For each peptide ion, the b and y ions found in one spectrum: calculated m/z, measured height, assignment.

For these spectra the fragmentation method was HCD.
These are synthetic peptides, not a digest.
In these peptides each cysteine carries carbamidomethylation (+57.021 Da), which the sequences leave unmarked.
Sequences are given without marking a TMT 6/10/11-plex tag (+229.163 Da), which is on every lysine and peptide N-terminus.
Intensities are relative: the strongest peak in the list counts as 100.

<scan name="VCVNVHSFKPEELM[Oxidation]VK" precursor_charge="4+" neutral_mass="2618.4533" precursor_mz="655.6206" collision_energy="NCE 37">
<masses>311.693 329.239 368.235 376.276 469.758 475.344 489.269 510.627 513.274 542.978 545.804 585.992 586.808 588.338 607.011 622.380 629.006 666.701 702.381 715.713 724.433 735.464 765.437 797.968 801.449 813.963 841.484 864.506 910.013 938.508 943.006 993.549 999.548 1090.602</masses>
<heights>2 9 1 37 22 27 31 26 20 1 2 13 3 25 8 10 19 10 100 3 6 5 16 11 76 1 27 4 9 4 7 1 4 11</heights>
<annotation>"y3++" "b1" "y4++" "y1" "b6++" "y2" "b2" "b9+++" "b7++" "b10+++" "y7++" "b11+++" "b8++" "b3" "y11+++" "y3" "b12+++" "b13+++" "b4" "b14+++" "y8++" "y4" "b9++" "y9++" "b5" "b10++" "y10++" "y5" "y11++" "b6" "b12++" "y6" "b13++" "y7"</annotation>
</scan>

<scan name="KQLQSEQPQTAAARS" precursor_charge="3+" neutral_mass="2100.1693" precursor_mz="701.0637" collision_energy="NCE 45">
<masses>262.151 294.218 333.188 358.247 401.214 404.225 414.789 475.262 478.818 522.334 576.310 586.856 587.428 650.885 699.411 704.369 763.441 801.421 828.571 929.480 956.629 998.571 1043.661 1058.522 1145.555 1172.704 1273.613 1300.763 1386.697</masses>
<heights>10 40 13 100 3 19 61 26 96 49 39 69 17 60 2 20 2 70 9 16 8 2 5 9 11 7 3 2 1</heights>
<annotation>"y2" "b1++" "y3" "b2++" "y8++" "y4" "b3++" "y5" "b4++" "b5++" "y6" "b6++" "b1" "b7++" "b8++" "y7" "b9++" "y8" "b3" "y9" "b4" "b14++" "b5" "y10" "y11" "b6" "y12" "b7" "y13"</annotation>
</scan>

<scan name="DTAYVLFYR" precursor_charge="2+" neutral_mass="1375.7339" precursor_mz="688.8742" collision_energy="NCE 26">
<masses>175.119 338.182 345.197 446.245 485.251 517.282 598.335 680.345 697.403 779.414 860.466 892.498 931.504 1032.551 1039.566 1202.630</masses>
<heights>83 9 67 26 9 9 8 59 9 61 17 100 30 55 59 36</heights>
<annotation>"y1" "y2" "b1" "b2" "y3" "b3" "y4" "b4" "y5" "b5" "y6" "b6" "y7" "y8" "b7" "b8"</annotation>
</scan>

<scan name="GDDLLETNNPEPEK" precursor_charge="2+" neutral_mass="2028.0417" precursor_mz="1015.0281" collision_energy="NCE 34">
<masses>287.192 376.276 402.219 505.318 517.246 602.371 630.330 731.414 743.414 828.466 872.456 942.509 973.504 1056.552 1087.547 1157.600 1201.590 1286.643 1298.643 1399.727 1427.685 1512.811 1627.838 1653.781</masses>
<heights>2 32 17 2 58 100 21 4 23 49 26 11 8 6 15 13 30 8 2 8 21 6 2 2</heights>
<annotation>"b1" "y1" "b2" "y2" "b3" "y3" "b4" "y4" "b5" "y5" "b6" "y6" "b7" "y7" "b8" "y8" "b9" "y9" "b10" "y10" "b11" "y11" "y12" "b13"</annotation>
</scan>

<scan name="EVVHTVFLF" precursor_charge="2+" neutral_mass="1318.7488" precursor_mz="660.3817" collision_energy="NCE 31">
<masses>166.086 279.170 347.708 359.213 398.232 447.766 458.281 521.300 557.350 577.842 694.409 795.456 894.525 1041.593</masses>
<heights>2 7 35 2 100 68 7 69 32 12 16 12 7 4</heights>
<annotation>"y1" "y2" "b4++" "b1" "b5++" "b6++" "b2" "b7++" "b3" "b8++" "b4" "b5" "b6" "b7"</annotation>
</scan>

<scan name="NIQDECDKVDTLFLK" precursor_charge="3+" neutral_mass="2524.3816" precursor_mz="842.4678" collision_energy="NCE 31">
<masses>344.213 376.276 457.297 489.360 585.356 636.428 700.383 711.460 731.374 749.512 768.974 780.908 829.425 838.422 848.989 850.560 888.946 913.510 945.488 965.587 971.024 989.456 1019.022 1035.053 1064.655 1075.564 1091.595 1104.483</masses>
<heights>23 40 16 20 9 25 43 93 22 11 4 23 12 100 11 55 15 44 22 18 11 3 22 14 8 14 16 45</heights>
<annotation>"b1" "y1" "b2" "y2" "b3" "y3" "b4" "y8++" "b8++" "y4" "y9++" "b9++" "b5" "b10++" "y10++" "y5" "b11++" "y11++" "b12++" "y6" "y12++" "b6" "b13++" "y13++" "y7" "b14++" "y14++" "b7"</annotation>
</scan>

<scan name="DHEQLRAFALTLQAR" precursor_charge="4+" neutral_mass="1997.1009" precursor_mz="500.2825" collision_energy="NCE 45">
<masses>175.119 241.632 246.156 306.153 336.852 345.197 360.531 370.182 374.215 409.554 426.724 433.233 482.256 487.299 504.775 540.293 588.346 611.299 613.828 630.383 649.346 694.412 701.430 705.888 739.357 772.468 852.441 990.573</masses>
<heights>85 14 37 10 19 100 5 34 84 3 11 3 38 70 64 37 74 19 76 5 56 3 8 9 12 5 6 3</heights>
<annotation>"y1" "b2++" "y2" "b3++" "b6+++" "b1" "b7+++" "b4++" "y3" "b8+++" "b5++" "b9+++" "b2" "y4" "b6++" "b7++" "y5" "b3" "b8++" "y11++" "b9++" "y12++" "y6" "b10++" "b4" "y7" "b5" "y9"</annotation>
</scan>

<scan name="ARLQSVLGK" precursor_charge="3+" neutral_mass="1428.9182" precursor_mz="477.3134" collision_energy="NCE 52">
<masses>229.158 285.700 301.207 349.729 376.276 393.245 433.297 442.779 457.308 499.321 546.381 570.393 645.450 698.451 732.482 785.483</masses>
<heights>39 7 54 14 37 21 100 4 14 2 44 44 5 7 5 9</heights>
<annotation>"b2++" "b3++" "b1" "b4++" "y1" "b5++" "y2" "b6++" "b2" "b7++" "y3" "b3" "y4" "b4" "y5" "b5"</annotation>
</scan>